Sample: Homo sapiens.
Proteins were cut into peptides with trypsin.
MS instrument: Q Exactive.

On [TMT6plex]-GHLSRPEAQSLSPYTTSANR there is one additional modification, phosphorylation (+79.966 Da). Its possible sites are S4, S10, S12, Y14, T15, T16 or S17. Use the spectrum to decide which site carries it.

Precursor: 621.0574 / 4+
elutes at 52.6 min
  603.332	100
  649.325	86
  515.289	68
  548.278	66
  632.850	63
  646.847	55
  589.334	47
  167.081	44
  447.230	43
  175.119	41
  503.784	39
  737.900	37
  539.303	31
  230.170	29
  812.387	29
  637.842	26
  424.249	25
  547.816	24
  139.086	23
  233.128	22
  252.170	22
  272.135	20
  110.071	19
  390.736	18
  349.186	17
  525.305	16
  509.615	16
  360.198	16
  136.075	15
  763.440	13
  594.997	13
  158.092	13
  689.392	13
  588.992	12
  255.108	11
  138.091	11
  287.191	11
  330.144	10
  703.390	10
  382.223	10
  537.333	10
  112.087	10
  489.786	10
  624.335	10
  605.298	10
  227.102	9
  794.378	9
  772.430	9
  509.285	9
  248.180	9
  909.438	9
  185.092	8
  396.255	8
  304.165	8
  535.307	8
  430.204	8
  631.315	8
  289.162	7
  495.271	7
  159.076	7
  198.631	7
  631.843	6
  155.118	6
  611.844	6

The modified residue is S12: [TMT6plex]-GHLSRPEAQSLS[Phospho]PYTTSANR. Placement on S12 fits b10^2 at 646.847 and b11^2 at 703.390; placement on S10 does not. Checked against y7 at 812.387 and y8 at 909.438: S12 fits, no fit for Y14. With the modification on S12 there is a fit to y6 at 649.325, y7 at 812.387 and y8 at 909.438; with it on T15 there is not.

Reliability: high
Assigned peaks: 110.071 (imm. H) | 112.087 (imm. R-NH3) | 136.075 (imm. Y) | 158.092 (y1-NH3) | 159.076 (internal-SA) | 175.119 (y1) | 227.102 (internal-PE) | 230.170 (tag ion) | 272.135 (y2-NH3) | 287.191 (b1) | 289.162 (y2) | 360.198 (y3) | 382.223 (b5-NH3^2) | 390.736 (b5^2) | 396.255 (a2) | 424.249 (b2) | 430.204 (y4-NH3) | 447.230 (y4) | 495.271 (b7-NH3^2) | 503.784 (b7^2) | 537.333 (b3) | 539.303 (b8^2) | 548.278 (y5) | 603.332 (b9^2) | 631.315 (y6-H2O) | 637.842 (b10-H2O^2) | 646.847 (b10^2) | 649.325 (y6) | 703.390 (b11^2) | 737.900 (b12-H3PO4^2) | 763.440 (b5-NH3) | 794.378 (y7-H2O) | 812.387 (y7) | 909.438 (y8)